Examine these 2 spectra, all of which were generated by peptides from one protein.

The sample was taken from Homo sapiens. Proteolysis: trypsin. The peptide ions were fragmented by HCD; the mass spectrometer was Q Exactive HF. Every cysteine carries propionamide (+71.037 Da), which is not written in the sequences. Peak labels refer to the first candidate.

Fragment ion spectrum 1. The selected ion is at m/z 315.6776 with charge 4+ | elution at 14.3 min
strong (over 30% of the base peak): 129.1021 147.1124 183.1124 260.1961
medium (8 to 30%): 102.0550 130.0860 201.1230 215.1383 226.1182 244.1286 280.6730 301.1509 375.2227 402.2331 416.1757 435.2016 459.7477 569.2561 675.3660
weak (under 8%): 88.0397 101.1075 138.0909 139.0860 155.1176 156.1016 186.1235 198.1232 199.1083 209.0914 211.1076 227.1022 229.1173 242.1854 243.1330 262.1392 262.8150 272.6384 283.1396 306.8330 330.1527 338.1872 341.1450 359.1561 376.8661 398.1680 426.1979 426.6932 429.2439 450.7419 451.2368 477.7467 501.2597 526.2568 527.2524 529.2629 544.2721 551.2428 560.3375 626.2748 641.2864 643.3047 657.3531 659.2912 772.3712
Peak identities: 88.0397 D immonium, 101.1075 K immonium, 102.0550 E immonium, 129.1021 y1-H2O, 130.0860 y1-NH3, 147.1124 y1, 215.1383 a2, 242.1854 y2-H2O, 243.1330 b2, 260.1961 y2, 280.6730 y5²⁺, 301.1509 int KN(deam)G, 306.8330 y8³⁺, 338.1872 y6²⁺, 359.1561 int DKN(deam), 375.2227 y3, 402.2331 y7²⁺, 416.1757 int DKN(deam)G, 429.2439 int KN(deam)GK, 450.7419 y8-H2O²⁺, 451.2368 y8-NH3²⁺, 459.7477 y8²⁺, 560.3375 y5, 657.3531 y6-H2O, 675.3660 y6
Suggested sequence: IEVDKN(deam)GKDLK [0.99]

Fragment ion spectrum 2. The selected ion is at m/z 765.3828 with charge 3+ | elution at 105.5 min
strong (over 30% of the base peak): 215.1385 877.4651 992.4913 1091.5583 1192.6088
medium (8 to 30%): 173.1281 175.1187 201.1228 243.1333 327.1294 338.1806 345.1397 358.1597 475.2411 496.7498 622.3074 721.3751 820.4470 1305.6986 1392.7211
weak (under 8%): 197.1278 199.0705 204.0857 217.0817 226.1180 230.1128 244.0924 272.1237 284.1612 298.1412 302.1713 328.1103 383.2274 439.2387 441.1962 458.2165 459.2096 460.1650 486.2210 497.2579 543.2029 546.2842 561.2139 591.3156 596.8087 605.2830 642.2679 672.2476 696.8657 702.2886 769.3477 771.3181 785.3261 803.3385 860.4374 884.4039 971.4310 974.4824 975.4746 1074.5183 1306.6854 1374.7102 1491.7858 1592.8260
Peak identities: 173.1281 int TV-CO, 175.1187 y1, 199.0705 int DT-H2O, 201.1228 int TV, 215.1385 a2, 217.0817 int DT, 230.1128 int TQ, 243.1333 b2, 244.0924 int QD, 272.1237 int VDG, 284.1612 int SLT-H2O, 302.1713 int SLT, 327.1294 int DTQ-H2O, 338.1806 y2, 345.1397 int DTQ, 358.1597 b3, 439.2387 y7²⁺, 441.1962 b4-H2O, 458.2165 y3-NH3, 459.2096 b4, 460.1650 int DTQD, 475.2411 y3, 496.7498 y8²⁺, 546.2842 y9²⁺, 596.8087 y10²⁺, 605.2830 y4-NH3, 622.3074 y4, 696.8657 y12²⁺, 702.2886 b6, 721.3751 y5, 785.3261 b7-H2O, 803.3385 b7, 820.4470 y6, 860.4374 y7-NH3, 877.4651 y7, 884.4039 b8-H2O, 971.4310 b9-H2O, 974.4824 y8-H2O, 975.4746 y8-NH3, 992.4913 y8, 1091.5583 y9, 1192.6088 y10, 1305.6986 y11, 1374.7102 y12-H2O, 1392.7211 y12, 1491.7858 y13, 1592.8260 y14
Suggested sequence: IEDTQDTVSLTVDGVVFHYR [0.99]

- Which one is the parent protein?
  Versican core protein (VCAN, P13611).